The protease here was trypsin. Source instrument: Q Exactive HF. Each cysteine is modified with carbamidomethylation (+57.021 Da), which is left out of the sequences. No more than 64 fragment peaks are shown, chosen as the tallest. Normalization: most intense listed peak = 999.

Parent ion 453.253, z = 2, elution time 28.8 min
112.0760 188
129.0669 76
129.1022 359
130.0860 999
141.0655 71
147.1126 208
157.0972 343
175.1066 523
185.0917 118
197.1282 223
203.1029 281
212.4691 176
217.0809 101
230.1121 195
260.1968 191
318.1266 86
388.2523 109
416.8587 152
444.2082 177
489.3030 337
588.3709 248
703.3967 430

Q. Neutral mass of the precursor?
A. It comes to 904.491 Da, via (m/z − 1.00728) × 2.

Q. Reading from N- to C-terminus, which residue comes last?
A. K, that is, lysine.

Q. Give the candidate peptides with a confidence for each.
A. TTDVTGAIK
Posterior probability: 99%

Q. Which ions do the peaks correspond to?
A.
ion	m/z
internal-GA	129.0669
y1-H2O	129.1022
y1-NH3	130.0860
y1	147.1126
a2	175.1066
b2-H2O	185.0917
b2	203.1029
internal-TD	217.0809
internal-TGA	230.1121
y2	260.1968
b3	318.1266
y4	388.2523
y5	489.3030
y6	588.3709
y7	703.3967

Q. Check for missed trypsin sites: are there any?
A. Zero missed sites.